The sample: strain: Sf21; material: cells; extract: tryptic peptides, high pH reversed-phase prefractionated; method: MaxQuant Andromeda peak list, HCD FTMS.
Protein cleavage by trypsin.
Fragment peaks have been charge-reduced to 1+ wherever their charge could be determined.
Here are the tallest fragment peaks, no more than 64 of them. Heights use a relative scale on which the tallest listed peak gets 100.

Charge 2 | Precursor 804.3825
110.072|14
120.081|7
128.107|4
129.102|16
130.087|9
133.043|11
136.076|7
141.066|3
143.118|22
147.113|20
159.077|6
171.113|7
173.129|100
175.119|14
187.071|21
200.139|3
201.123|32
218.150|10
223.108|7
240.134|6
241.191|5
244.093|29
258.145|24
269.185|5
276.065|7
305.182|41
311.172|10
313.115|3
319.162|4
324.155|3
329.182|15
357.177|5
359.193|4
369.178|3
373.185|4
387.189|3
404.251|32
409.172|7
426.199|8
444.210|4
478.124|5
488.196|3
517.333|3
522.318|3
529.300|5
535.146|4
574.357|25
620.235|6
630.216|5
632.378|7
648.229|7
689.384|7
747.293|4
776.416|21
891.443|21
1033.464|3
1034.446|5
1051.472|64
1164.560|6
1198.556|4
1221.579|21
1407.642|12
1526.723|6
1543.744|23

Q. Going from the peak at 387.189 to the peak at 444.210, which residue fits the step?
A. Between the peaks lies a gap of 57.021, matching glycine (G), for which the residue mass is 57.021.

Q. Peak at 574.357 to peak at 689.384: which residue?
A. The observed gap, 115.027, agrees with the residue mass of asparagine (N) with deamidation, 115.027.

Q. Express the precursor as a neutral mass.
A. 1606.750 Da = 2 × (m/z − 1.00728).

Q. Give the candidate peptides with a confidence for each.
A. SIGEGIC[Carbamidomethyl]DSN[Deamidated]GIVSAK (99%)

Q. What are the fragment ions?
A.
mz,ion
173.129,a2
1051.472,y10
305.182,y3
201.123,b2
404.251,y4
244.093,GEG internal
574.357,y6
258.145,b3
143.118,IG-CO internal
187.071,GE internal
1221.579,y12
891.443,y9
776.416,y8
147.113,y1
129.102,y1-H2O
1407.642,y14
133.043,Imm-C(cam)
218.150,y2
130.087,y1-NH3
426.199,b5-H2O
276.065,C[Carbamidomethyl]D internal
689.384,y7
171.113,IG internal
1164.560,y11
240.134,b3-H2O
159.077,SA internal
1034.446,y10-NH3
478.124,C[Carbamidomethyl]DSN[Deamidated] internal
357.177,IGEG internal
359.193,a4
444.210,b5
141.066,SA-H2O internal
369.178,b4-H2O
200.139,y2-H2O
1033.464,y10-H2O
517.333,y5
387.189,b4

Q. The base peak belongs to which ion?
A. At m/z 173.129: a2, corresponding to the first 2 residues (SI), charge 1+, minus CO.